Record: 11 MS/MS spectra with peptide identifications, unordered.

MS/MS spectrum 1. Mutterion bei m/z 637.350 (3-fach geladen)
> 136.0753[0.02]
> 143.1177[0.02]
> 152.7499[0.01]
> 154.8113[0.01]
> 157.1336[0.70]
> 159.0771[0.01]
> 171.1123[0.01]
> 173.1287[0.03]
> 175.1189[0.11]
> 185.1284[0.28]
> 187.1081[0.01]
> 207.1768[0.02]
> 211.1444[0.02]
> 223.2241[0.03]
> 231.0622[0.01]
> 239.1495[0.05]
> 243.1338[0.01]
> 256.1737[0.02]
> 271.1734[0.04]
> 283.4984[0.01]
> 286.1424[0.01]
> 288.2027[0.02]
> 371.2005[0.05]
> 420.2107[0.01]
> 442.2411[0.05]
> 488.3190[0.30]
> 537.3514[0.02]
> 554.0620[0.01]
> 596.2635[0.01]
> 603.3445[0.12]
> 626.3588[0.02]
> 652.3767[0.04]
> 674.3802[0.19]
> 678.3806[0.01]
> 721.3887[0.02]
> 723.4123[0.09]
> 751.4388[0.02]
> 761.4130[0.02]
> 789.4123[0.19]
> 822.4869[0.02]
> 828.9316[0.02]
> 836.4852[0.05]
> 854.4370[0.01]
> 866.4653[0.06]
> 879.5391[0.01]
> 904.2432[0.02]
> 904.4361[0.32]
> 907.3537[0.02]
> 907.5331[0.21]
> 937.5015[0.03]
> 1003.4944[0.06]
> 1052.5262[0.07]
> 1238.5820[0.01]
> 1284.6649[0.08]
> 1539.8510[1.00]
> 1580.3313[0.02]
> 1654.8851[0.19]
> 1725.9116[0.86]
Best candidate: ALADVRPIAVDDADSIIR 0.99
Modifications: none | Observed mass: 1909.028 Da
Fragment annotation:
- y14, 1539.8510
- y16, 1725.9116
- a2, 157.1336
- y8, 904.4361
- y4, 488.3190
- b2, 185.1284
- b9, 907.5331
- y15, 1654.8851
- y6, 674.3802
- y7, 789.4123
- y5, 603.3445
- y1, 175.1189
- b7, 723.4123
- y12, 1284.6649
- y9, 1003.4944
- b8, 836.4852
- int(ADVR), 442.2411
- int(DVR), 371.2005
- y2-NH3, 271.1734
- y14-H2O^2, 761.4130
- b6, 626.3588
- y2, 288.2027
- int(PI), 211.1444
- int(AV-CO), 143.1177
- a9, 879.5391
- int(DD), 231.0622
- int(AV), 171.1123

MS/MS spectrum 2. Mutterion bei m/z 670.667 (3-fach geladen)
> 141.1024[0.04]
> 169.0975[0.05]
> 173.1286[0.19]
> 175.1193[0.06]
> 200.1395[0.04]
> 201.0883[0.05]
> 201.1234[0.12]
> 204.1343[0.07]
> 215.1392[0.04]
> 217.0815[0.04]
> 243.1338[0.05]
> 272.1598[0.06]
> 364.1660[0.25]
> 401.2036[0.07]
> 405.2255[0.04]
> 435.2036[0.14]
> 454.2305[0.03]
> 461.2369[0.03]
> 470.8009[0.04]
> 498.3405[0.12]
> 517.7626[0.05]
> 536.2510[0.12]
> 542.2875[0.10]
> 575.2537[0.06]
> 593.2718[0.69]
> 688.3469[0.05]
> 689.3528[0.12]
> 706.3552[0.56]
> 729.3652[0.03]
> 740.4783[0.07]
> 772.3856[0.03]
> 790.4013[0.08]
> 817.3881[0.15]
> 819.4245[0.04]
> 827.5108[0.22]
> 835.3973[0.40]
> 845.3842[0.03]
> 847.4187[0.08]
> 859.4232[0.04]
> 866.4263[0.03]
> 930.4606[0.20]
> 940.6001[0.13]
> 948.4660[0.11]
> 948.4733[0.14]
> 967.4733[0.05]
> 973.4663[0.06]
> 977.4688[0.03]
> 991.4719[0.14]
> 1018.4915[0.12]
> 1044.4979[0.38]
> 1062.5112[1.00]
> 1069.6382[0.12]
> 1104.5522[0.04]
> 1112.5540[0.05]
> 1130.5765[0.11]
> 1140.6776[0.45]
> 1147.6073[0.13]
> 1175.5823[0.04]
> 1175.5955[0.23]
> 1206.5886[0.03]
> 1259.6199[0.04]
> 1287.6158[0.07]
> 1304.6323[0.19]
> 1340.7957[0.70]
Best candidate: APVHHFTGTNIELGTAC(+57.02)GK 0.99
Modifications: carbamidomethylation on C17 | Organism: Verticillium dahliae | Observed mass: 2008.979 Da
Fragment annotation:
- b10, 1062.5112
- y6, 593.2718
- y7, 706.3552
- y8, 835.3973
- b10-H2O, 1044.4979
- y3, 364.1660
- b11, 1175.5955
- b9-H2O, 930.4606
- b12, 1304.6323
- y8-H2O, 817.3881
- y4, 435.2036
- y9, 948.4733
- a11, 1147.6073
- y5, 536.2510
- b6, 689.3528
- b9, 948.4660
- b5, 542.2875
- b8, 847.4187
- b7, 790.4013
- y2, 204.1343
- b12-NH3, 1287.6158
- int(ELGT), 401.2036
- int(LGT), 272.1598
- b2, 169.0975
- y7-H2O, 688.3469
- int(IE), 243.1338
- a2, 141.1024
- b4, 405.2255
- int(IE-CO), 215.1392
- a8, 819.4245
- b14-NH3^2, 729.3652
- b7-H2O, 772.3856

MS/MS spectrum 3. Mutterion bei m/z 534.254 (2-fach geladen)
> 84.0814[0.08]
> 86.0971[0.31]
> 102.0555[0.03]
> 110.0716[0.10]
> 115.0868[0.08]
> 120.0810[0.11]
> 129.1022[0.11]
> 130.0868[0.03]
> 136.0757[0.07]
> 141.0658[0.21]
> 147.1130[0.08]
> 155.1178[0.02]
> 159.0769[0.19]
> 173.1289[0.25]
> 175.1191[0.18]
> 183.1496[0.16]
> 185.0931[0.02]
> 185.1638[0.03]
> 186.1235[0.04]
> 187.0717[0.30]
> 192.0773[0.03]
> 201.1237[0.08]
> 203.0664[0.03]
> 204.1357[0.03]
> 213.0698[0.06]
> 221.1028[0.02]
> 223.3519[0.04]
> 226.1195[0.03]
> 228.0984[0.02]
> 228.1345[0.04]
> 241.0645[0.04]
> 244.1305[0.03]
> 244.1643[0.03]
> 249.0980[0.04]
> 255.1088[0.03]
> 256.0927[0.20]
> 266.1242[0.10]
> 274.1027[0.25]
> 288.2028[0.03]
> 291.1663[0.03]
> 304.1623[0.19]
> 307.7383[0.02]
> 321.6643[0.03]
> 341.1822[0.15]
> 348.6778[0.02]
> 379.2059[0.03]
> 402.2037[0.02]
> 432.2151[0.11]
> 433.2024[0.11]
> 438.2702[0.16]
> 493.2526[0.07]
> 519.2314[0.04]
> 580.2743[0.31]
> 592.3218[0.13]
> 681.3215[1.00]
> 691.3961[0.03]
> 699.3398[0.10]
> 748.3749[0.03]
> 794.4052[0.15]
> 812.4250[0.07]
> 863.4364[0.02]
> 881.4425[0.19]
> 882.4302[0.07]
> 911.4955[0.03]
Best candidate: ADSLTFEER 0.99
Modifications: none | Observed mass: 1066.493 Da
Fragment annotation:
- y5, 681.3215
- y4, 580.2743
- imm L/I, 86.0971
- b2, 187.0717
- b3, 274.1027
- int(SL-CO), 173.1289
- b3-H2O, 256.0927
- a2, 159.0769
- y7, 881.4425
- y2, 304.1623
- y1, 175.1191
- y6, 794.4052
- y3, 433.2024
- imm F, 120.0810
- y7-H2O^2, 432.2151
- int(SL), 201.1237
- int(DS), 203.0664
- imm E, 102.0555

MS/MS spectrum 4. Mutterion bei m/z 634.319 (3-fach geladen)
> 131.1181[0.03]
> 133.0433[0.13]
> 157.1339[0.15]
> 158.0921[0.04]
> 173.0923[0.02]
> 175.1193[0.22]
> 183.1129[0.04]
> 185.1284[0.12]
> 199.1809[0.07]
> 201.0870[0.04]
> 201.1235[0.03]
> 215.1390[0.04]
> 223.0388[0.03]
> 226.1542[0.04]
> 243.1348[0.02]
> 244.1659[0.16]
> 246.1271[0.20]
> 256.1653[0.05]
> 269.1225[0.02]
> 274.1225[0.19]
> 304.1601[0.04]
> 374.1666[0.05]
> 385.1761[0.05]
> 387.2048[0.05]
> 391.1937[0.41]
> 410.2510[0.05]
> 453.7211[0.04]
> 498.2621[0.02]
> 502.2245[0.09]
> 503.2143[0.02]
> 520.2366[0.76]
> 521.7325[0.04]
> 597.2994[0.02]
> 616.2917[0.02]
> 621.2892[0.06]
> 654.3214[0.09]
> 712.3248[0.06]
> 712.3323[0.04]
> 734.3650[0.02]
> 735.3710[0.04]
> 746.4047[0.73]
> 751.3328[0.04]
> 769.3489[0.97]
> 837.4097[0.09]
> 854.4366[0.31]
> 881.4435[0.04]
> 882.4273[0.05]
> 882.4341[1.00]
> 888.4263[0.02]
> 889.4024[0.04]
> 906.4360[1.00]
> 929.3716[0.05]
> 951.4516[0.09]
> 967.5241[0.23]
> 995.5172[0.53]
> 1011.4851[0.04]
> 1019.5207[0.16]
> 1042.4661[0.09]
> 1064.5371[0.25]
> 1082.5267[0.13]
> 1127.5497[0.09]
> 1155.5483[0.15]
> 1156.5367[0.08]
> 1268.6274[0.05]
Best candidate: GPVREDDILC(+57.02)LLESER 0.99
Modifications: carbamidomethylation on C10 | Observed mass: 1899.935 Da
Fragment annotation:
- y7, 906.4360
- b8, 882.4341
- b7, 769.3489
- y4, 520.2366
- y6, 746.4047
- b9, 995.5172
- y3, 391.1937
- a8, 854.4366
- a9, 967.5241
- y1, 175.1193
- int(LC(+57.02)-CO), 246.1271
- int(LC(+57.02)), 274.1225
- y8, 1019.5207
- b10, 1155.5483
- imm C(cam), 133.0433
- y4-H2O, 502.2245
- b6, 654.3214
- a10, 1127.5497
- int(PVREDD), 712.3248
- y3-NH3, 374.1666
- int(ILC(+57.02)), 387.2048
- b11, 1268.6274
- b7^2, 385.1761
- b4, 410.2510
- b7-H2O, 751.3328
- y7-NH3, 889.4024
- y1-NH3, 158.0921
- a3, 226.1542
- y7^2, 453.7211
- y2, 304.1601
- int(LE-CO), 215.1390
- y4-NH3, 503.2143
- y5-NH3, 616.2917
- y7-H2O, 888.4263
- int(PVRED), 597.2994
- b9^2, 498.2621
- int(LE), 243.1348

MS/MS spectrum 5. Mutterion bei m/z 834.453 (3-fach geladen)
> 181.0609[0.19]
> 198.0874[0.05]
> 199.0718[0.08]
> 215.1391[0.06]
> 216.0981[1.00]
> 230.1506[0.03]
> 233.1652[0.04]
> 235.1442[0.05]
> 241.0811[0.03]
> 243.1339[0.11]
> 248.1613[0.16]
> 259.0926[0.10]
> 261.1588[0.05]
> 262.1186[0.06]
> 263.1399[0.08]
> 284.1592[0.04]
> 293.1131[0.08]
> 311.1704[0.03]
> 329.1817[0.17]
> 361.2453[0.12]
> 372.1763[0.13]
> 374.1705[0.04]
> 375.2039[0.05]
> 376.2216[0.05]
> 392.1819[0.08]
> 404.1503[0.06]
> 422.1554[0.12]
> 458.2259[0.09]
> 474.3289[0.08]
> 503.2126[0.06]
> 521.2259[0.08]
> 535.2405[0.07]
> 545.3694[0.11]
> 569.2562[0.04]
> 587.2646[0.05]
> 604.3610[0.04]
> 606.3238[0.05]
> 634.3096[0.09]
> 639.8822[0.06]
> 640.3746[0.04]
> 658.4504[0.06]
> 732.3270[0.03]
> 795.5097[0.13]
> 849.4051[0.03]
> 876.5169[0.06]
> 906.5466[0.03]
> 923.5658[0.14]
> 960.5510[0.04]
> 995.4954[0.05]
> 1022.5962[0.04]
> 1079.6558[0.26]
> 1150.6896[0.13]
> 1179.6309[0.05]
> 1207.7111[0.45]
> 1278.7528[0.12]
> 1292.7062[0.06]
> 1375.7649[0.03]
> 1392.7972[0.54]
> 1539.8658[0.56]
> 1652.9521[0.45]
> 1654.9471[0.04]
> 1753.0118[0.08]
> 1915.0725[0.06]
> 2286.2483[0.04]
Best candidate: SQIEEYVLFNAGAGVQHIALLTK 0.99
Modifications: none | Observed mass: 2500.337 Da
Fragment annotation:
- b2, 216.0981
- y15, 1539.8658
- y14, 1392.7972
- y16, 1652.9521
- y12, 1207.7111
- y10, 1079.6558
- b3, 329.1817
- y2, 248.1613
- y8, 923.5658
- y11, 1150.6896
- int(IEE), 372.1763
- y7, 795.5097
- y13, 1278.7528
- y3, 361.2453
- int(EEY), 422.1554
- int(IE), 243.1339
- y5, 545.3694
- int(EE), 259.0926
- b4, 458.2259
- int(EEYV), 521.2259
- b2-NH3, 199.0718
- y4, 474.3289
- int(YV), 263.1399
- int(EYV), 392.1819
- int(EY), 293.1131
- int(IEEY), 535.2405
- y17^2, 876.5169
- y6, 658.4504
- y18, 1915.0725
- y13^2, 639.8822
- int(LT), 215.1391
- int(FN), 262.1186
- int(LF), 261.1588
- b2-H2O, 198.0874
- b5, 587.2646
- int(YVL), 376.2216
- int(YV-CO), 235.1442
- int(LFN), 375.2039
- int(LF-CO), 233.1652
- b5-H2O, 569.2562
- y12^2, 604.3610
- int(EYV-H2O), 374.1705
- y21, 2286.2483
- int(EE-H2O), 241.0811
- b6-H2O, 732.3270
- b3-H2O, 311.1704
- y2-H2O, 230.1506
- y8-NH3, 906.5466
- b7, 849.4051
- y14-NH3, 1375.7649

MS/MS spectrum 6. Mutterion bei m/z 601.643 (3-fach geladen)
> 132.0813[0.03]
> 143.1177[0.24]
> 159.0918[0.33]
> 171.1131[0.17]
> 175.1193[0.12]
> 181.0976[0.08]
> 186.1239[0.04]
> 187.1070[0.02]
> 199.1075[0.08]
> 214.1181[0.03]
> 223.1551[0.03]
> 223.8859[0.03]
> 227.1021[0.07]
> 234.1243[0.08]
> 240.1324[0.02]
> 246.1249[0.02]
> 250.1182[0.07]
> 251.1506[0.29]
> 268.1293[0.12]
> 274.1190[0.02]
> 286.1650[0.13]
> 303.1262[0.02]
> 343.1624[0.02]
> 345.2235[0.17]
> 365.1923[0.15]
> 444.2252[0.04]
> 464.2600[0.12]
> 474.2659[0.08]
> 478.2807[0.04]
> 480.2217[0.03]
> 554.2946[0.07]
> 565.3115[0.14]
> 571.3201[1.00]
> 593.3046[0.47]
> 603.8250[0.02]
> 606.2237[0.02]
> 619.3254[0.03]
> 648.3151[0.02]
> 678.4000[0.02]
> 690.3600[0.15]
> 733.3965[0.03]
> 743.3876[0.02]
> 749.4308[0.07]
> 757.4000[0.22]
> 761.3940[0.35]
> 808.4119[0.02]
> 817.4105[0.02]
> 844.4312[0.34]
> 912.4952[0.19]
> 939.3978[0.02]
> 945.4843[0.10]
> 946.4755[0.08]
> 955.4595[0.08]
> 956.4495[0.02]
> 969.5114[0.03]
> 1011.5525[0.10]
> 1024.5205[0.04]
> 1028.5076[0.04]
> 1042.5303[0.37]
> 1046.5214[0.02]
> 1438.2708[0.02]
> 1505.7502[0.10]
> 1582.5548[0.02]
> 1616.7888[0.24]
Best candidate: LHNVEPAPTSWPEGLR 0.99
Modifications: none | Organism: Verticillium dahliae | Observed mass: 1801.907 Da
Fragment annotation:
- y5, 571.3201
- b5, 593.3046
- y9, 1042.5303
- b7, 761.3940
- y7, 844.4312
- imm W, 159.0918
- b2, 251.1506
- int(GL-CO), 143.1177
- y6, 757.4000
- int(GL), 171.1131
- y3, 345.2235
- b6, 690.3600
- b3, 365.1923
- a5, 565.3115
- y5^2, 286.1650
- b4, 464.2600
- y1, 175.1193
- y8, 945.4843
- int(PT), 199.1075
- int(PT-H2O), 181.0976
- y4, 474.2659
- y5-NH3, 554.2946
- int(EP), 227.1021
- y9-H2O, 1024.5205
- int(NV-CO), 186.1239
- b10-H2O, 1028.5076
- int(NV), 214.1181
- a7, 733.3965
- a2, 223.1551
- int(HNVE), 480.2217
- b7-H2O, 743.3876
- int(NVE), 343.1624
- b10, 1046.5214
- int(SW), 274.1190
- int(SW-CO), 246.1249

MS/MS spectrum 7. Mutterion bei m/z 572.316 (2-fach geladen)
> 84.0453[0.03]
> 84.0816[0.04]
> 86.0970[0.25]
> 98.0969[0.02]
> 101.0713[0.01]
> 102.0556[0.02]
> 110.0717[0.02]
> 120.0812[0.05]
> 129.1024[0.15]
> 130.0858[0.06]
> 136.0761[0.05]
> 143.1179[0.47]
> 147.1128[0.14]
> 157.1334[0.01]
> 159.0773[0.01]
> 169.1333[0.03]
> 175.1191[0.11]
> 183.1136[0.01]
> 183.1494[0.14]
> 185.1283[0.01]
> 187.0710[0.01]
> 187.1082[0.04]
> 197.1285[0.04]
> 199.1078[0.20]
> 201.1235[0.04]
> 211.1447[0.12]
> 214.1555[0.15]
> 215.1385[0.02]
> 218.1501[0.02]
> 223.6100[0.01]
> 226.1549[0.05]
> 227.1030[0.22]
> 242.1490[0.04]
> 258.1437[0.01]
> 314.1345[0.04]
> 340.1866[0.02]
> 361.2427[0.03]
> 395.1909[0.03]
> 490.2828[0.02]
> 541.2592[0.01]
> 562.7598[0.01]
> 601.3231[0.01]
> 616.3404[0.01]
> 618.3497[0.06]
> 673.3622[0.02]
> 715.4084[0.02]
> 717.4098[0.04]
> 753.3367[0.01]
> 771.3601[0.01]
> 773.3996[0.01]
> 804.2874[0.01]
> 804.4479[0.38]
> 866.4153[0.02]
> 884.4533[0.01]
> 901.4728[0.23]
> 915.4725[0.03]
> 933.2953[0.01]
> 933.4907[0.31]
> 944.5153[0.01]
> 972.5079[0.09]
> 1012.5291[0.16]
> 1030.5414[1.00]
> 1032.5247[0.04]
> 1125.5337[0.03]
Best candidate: LPESVQETIK 0.99
Modifications: none | Observed mass: 1142.617 Da
Fragment annotation:
- y9, 1030.5414
- y7, 804.4479
- y8, 933.4907
- imm L/I, 86.0970
- int(PE), 227.1030
- int(PE-CO), 199.1078
- y9-H2O, 1012.5291
- y1-H2O, 129.1024
- a2, 183.1494
- y1, 147.1128
- b2, 211.1447
- y1-NH3, 130.0858
- y5, 618.3497
- int(PES), 314.1345
- int(SV), 187.1082
- y6, 717.4098
- imm K-NH3, 84.0816
- int(TI-H2O), 197.1285
- y3, 361.2427
- y8-H2O, 915.4725
- imm E-H2O, 84.0453
- imm E, 102.0556
- int(TI), 215.1385
- y4, 490.2828
- b8-H2O, 866.4153
- b3, 340.1866
- y5-NH3, 601.3231
- imm Q, 101.0713
- int(PESVQ), 541.2592

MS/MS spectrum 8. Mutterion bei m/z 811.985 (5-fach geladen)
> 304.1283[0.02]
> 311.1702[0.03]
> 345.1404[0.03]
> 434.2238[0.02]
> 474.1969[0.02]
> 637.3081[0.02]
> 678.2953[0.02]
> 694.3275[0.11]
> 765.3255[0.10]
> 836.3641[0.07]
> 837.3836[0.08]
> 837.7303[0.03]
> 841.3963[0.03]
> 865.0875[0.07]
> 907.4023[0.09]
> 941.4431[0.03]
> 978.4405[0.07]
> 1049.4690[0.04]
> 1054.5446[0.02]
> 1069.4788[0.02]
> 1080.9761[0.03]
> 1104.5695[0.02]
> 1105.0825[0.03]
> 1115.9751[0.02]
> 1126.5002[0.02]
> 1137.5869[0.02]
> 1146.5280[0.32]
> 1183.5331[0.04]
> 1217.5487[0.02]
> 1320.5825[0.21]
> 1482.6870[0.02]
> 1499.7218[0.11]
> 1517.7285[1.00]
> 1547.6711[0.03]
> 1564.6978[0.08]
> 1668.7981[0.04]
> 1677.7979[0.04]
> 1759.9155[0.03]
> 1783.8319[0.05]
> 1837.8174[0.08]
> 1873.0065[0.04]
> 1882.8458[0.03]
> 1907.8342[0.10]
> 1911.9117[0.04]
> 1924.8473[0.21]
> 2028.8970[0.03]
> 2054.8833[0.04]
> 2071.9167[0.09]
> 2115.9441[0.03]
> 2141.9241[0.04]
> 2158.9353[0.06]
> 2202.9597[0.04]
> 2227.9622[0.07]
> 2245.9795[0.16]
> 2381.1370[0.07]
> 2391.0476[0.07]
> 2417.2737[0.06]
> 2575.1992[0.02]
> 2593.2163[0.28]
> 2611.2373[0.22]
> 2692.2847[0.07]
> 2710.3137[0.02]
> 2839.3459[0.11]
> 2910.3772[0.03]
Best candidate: KEEAATTVVHATEDSVDKPVASDETVEAPAAAASEDSEAK 0.90
Modifications: none | Organism: Verticillium dahliae | Observed mass: 4054.889 Da
Fragment annotation:
- y12, 1146.5280
- b25-H2O, 2593.2163
- b25, 2611.2373
- b27, 2839.3459
- y7, 765.3255
- y9, 907.4023
- y8, 836.3641
- y10, 978.4405
- b23, 2381.1370
- b26-H2O, 2692.2847
- b17, 1783.8319
- y11, 1049.4690
- b16, 1668.7981
- b18, 1911.9117
- b28, 2910.3772
- int(APAA), 311.1702
- y6, 678.2953
- b26, 2710.3137
- b11, 1137.5869
- b20^2, 1054.5446
- y13, 1217.5487
- y4, 434.2238
- b14, 1482.6870

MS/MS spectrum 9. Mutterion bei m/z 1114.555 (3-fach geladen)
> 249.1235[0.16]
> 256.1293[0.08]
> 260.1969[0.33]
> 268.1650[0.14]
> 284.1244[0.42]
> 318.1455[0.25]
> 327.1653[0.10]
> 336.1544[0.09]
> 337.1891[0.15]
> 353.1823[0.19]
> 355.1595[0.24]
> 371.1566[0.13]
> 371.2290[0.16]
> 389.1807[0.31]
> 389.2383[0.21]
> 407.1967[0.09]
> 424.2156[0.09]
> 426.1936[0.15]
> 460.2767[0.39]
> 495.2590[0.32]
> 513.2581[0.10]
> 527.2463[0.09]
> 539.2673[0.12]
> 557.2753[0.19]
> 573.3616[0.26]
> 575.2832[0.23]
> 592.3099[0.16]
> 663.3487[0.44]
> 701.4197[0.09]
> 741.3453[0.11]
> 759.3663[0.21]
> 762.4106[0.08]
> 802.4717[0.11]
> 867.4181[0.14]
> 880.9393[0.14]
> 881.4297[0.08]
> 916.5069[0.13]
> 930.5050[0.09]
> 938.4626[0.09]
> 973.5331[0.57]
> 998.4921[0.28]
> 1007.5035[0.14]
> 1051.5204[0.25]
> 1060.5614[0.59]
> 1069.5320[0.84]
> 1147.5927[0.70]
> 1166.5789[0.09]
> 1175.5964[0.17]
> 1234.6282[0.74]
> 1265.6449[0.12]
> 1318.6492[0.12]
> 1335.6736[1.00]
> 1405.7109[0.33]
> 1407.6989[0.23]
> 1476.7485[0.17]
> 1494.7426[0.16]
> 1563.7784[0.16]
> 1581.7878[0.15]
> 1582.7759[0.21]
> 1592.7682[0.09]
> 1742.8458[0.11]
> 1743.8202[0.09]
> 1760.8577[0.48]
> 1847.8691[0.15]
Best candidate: TFSAPAPSPAAAPVASASPADAATSSSGNTQLAEIK 0.99
Modifications: none | Observed mass: 3340.643 Da
Fragment annotation:
- y13, 1335.6736
- b12, 1069.5320
- y12, 1234.6282
- y11, 1147.5927
- y10, 1060.5614
- y9, 973.5331
- y18, 1760.8577
- int(PAD), 284.1244
- y4, 460.2767
- y2, 260.1969
- b16-H2O, 1405.7109
- int(PSPAAA), 495.2590
- b4-H2O, 389.1807
- b11, 998.4921
- y5, 573.3616
- b3-H2O, 318.1455
- b12-H2O, 1051.5204
- int(PADA), 355.1595
- b6, 575.2832
- y3, 389.2383
- b8, 759.3663
- b6-H2O, 557.2753
- int(PAPS), 353.1823
- b17-H2O, 1476.7485
- y3-H2O, 371.2290
- b18-H2O, 1563.7784
- b17, 1494.7426
- b2, 249.1235
- int(APAP), 337.1891
- b18, 1581.7878
- int(APV), 268.1650
- y18^2, 880.9393
- y8, 916.5069
- int(SPAD), 371.1566
- b14, 1265.6449
- y13-NH3, 1318.6492
- y18-H2O, 1742.8458
- y7, 802.4717
- int(SAPA), 327.1653
- b4, 407.1967
- b3, 336.1544
- y6, 701.4197
- int(PADAAT), 527.2463
- int(PSPAA), 424.2156
- b13, 1166.5789
- y16, 1592.7682
- y18-NH3, 1743.8202
- int(SAP), 256.1293

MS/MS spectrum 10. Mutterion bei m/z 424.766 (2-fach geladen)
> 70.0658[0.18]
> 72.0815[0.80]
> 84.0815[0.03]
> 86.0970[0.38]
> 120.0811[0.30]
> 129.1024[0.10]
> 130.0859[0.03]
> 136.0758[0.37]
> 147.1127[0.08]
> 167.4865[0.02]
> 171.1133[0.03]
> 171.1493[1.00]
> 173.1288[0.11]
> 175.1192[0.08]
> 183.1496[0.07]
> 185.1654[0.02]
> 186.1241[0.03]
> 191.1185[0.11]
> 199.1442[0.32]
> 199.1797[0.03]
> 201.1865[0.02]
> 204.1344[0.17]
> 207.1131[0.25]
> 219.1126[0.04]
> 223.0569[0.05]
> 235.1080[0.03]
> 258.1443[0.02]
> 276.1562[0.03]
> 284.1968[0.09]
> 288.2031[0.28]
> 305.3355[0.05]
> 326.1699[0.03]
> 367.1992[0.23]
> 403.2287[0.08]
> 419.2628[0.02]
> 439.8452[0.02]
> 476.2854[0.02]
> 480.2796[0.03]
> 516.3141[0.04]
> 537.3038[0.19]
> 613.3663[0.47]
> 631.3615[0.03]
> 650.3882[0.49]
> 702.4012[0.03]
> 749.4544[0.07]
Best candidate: VVLGLYGK 0.99
Modifications: none | Observed mass: 847.517 Da
Fragment annotation:
- a2, 171.1493
- imm V, 72.0815
- y6, 650.3882
- imm L/I, 86.0970
- imm Y, 136.0758
- b2, 199.1442
- y3, 367.1992
- y5, 537.3038
- y2, 204.1344
- y1-H2O, 129.1024
- int(LGL), 284.1968
- y1, 147.1127
- y7, 749.4544
- y2-H2O, 186.1241
- int(LG), 171.1133
- y4, 480.2796
- imm K-NH3, 84.0815
- y1-NH3, 130.0859

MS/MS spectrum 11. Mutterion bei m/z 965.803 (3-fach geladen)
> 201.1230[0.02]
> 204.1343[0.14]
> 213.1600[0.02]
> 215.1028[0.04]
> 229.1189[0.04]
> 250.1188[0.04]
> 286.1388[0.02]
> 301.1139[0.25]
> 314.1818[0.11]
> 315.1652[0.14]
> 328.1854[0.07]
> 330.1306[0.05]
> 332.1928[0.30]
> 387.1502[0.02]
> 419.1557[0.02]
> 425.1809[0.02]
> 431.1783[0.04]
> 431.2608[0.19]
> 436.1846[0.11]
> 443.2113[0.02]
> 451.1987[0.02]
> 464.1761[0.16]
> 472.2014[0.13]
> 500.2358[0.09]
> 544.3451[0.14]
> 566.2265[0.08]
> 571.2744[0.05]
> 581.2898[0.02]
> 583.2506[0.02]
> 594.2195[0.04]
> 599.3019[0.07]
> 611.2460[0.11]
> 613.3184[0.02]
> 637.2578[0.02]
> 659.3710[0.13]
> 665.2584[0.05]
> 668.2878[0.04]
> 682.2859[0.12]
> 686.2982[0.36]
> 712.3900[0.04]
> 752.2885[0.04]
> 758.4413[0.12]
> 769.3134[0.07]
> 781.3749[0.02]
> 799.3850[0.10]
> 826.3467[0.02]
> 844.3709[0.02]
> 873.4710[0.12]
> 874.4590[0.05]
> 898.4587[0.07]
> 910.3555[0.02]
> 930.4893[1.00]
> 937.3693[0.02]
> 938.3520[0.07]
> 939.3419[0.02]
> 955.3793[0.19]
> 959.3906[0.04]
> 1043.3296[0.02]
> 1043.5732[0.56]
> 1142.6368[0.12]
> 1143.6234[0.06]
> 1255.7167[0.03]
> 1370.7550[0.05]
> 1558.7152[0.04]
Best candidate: DANYFASGEPSATDVDLVLGDVDLVQGK 0.99
Modifications: none | Organism: Verticillium dahliae | Observed mass: 2894.387 Da
Fragment annotation:
- y9, 930.4893
- y10, 1043.5732
- y3, 332.1928
- b3, 301.1139
- y4, 431.2608
- b9, 955.3793
- b4, 464.1761
- y2, 204.1343
- y3-NH3, 315.1652
- y5, 544.3451
- int(PSATD), 472.2014
- y6, 659.3710
- y7, 758.4413
- y8, 873.4710
- b6, 682.2859
- y11, 1142.6368
- y3-H2O, 314.1818
- b5, 611.2460
- a4, 436.1846
- int(VDL), 328.1854
- b7, 769.3134
- b9-NH3, 938.3520
- int(PSATDV), 571.2744
- int(DVD), 330.1306
- b6-NH3, 665.2584
- y13, 1370.7550
- b7-NH3, 752.2885
- b5-NH3, 594.2195
- int(TDVD), 431.1783
- int(DV), 215.1028
- int(DL), 229.1189
- y12, 1255.7167
- int(LV), 213.1600
- a5, 583.2506
- int(DL-CO), 201.1230
- b9-H2O, 937.3693
- int(GDVD), 387.1502
- int(DVDL), 443.2113
- int(NYF), 425.1809
- int(LGD), 286.1388

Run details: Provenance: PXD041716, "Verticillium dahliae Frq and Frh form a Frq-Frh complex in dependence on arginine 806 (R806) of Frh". The biological material was derived from Verticillium dahliae JR2. Protease for the digest: trypsin. The peptides were measured on Q Exactive HF. Fragment m/z values are singly charged equivalents where a charge could be assigned, and as recorded otherwise.